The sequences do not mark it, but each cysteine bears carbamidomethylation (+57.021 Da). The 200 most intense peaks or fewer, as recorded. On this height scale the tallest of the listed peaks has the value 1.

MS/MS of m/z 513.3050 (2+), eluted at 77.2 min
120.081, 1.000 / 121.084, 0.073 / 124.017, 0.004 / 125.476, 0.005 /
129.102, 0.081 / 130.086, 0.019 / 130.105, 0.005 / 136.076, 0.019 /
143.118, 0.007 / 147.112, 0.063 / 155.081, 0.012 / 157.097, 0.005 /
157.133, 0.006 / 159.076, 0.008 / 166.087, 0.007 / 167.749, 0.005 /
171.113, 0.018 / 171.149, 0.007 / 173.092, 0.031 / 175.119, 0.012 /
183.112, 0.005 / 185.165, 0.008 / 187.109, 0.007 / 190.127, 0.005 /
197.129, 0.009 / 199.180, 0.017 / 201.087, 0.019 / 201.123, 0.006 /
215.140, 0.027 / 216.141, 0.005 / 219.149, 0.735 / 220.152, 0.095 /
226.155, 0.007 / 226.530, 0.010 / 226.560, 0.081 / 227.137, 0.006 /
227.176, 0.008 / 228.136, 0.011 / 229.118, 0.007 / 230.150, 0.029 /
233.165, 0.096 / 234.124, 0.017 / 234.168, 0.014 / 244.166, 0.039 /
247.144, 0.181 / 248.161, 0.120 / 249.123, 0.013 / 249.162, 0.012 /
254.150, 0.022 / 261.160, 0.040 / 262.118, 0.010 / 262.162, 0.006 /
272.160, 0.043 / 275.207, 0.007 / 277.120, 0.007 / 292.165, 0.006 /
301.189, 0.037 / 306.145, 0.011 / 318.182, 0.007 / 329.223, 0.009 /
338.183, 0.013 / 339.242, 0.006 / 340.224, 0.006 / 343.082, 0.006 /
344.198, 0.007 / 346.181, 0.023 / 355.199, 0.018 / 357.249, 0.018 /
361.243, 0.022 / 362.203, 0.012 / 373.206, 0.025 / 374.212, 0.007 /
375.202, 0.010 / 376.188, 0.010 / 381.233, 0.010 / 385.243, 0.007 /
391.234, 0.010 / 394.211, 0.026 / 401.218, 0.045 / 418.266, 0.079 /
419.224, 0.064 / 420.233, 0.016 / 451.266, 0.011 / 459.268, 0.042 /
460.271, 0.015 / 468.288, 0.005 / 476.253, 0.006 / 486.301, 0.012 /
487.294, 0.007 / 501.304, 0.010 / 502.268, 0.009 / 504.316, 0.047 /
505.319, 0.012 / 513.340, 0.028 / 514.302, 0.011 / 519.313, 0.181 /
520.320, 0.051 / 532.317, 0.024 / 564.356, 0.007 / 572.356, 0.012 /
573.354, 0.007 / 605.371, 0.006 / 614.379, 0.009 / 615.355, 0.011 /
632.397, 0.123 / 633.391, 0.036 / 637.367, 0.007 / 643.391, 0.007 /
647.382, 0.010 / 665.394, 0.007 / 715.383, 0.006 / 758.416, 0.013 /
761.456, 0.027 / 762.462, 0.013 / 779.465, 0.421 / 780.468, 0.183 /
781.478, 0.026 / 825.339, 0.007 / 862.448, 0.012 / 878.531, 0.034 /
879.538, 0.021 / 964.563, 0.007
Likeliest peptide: FVFLTGITK
Conf.: 99%
Modified residues: none
Chemical formula: C51H80N10O12
Mass error: -0.3 ppm
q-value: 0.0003
Organism: Fervidobacterium pennivorans
What each peak is:
m/z 147.112: y1
m/z 248.161: y2
m/z 361.243: y3
m/z 418.266: y4
m/z 519.313: y5
m/z 632.397: y6
m/z 779.465: y7
m/z 878.531: y8
m/z 247.144: b2
m/z 394.211: b3
m/z 129.102: y1-H2O
m/z 130.086: y1-NH3
m/z 230.150: y2-H2O
m/z 201.123: y4-NH3^2+
m/z 501.304: y5-H2O
m/z 761.456: y7-H2O
m/z 381.233: y7-H2O^2+
m/z 219.149: a2
m/z 143.118: GI-CO internal
m/z 159.076: TG internal
m/z 171.113: GI internal
m/z 197.129: LT-H2O internal
m/z 215.140: LT internal
m/z 233.165: FL-CO internal
m/z 254.150: LTG-H2O internal
m/z 261.160: FL internal
m/z 272.160: LTG internal
m/z 373.206: TGIT internal
m/z 385.243: LTGI internal
m/z 120.081: imm F
m/z 121.084: imm F 13C
m/z 130.105: y1-H2O 13C
m/z 220.152: a2 13C
m/z 234.168: FL-CO internal 13C
m/z 249.162: y2 13C
m/z 262.162: FL internal 13C
m/z 374.212: TGIT internal 13C
m/z 520.320: y5 13C
m/z 762.462: y7-H2O 13C
m/z 780.468: y7 13C
m/z 781.478: y7 13C2
m/z 879.538: y8 13C
Likely also present: VTHLLTIDALINGR (3+), giving y1 175.119, b3 338.183, y3 346.181, b4 451.266, y4 459.268, y6 643.391, b6 665.394, y7 758.416

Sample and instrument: Organism of origin: Fervidobacterium pennivorans DSM 9078. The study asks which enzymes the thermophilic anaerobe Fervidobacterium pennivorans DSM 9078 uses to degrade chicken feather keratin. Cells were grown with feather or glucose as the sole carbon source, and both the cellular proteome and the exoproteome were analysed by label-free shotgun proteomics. Digested with trypsin. MS used: Orbitrap Exploris 480.